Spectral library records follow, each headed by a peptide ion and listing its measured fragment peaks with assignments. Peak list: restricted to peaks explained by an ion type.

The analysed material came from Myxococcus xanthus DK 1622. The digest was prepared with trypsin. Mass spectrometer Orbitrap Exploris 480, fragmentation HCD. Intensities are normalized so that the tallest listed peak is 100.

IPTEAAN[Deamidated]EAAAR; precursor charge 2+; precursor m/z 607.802
1101.52 | 14 y11; 1004.47 | 45 y10; 903.42 | 23 y9; 774.37 | 32 y8
703.33 | 31 y7; 632.30 | 31 y6; 551.26 | 100 y11 2+; 517.27 | 17 y5
493.74 | 8 y10-H2O 2+; 388.23 | 16 y4
Match confidence: 99%

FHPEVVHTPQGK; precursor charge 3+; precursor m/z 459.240
865.50 | 17 y8; 766.42 | 17 y7; 667.35 | 36 y6; 610.31 | 39 b5
546.30 | 75 y10 2+; 537.29 | 23 y10-H2O 2+; 530.29 | 23 y5; 488.77 | 13 y9-H2O 2+
453.23 | 26 prec-H2O 3+; 429.25 | 35 y4; 410.22 | 10 y11 3+; 334.18 | 9 y6 2+
285.13 | 100 b2; 257.14 | 47 a2
Match confidence: 98%

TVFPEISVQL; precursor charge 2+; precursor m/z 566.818
932.50 | 14 y8; 855.45 | 10 b8-H2O; 785.44 | 24 y7; 774.39 | 29 b7
756.39 | 46 b7-H2O; 687.37 | 23 b6; 669.37 | 12 b6-H2O; 659.38 | 18 a6
654.35 | 23 PEISVQ internal; 574.29 | 35 b5; 556.28 | 28 b5-H2O; 526.29 | 18 PEISV internal
473.24 | 7 VFPE internal; 429.23 | 9 y4-NH3; 427.22 | 35 PEIS internal; 374.17 | 31 FPE internal
348.19 | 21 b3; 340.19 | 100 PEI internal; 315.17 | 25 SVQ internal; 260.16 | 62 y2
Match confidence: 99%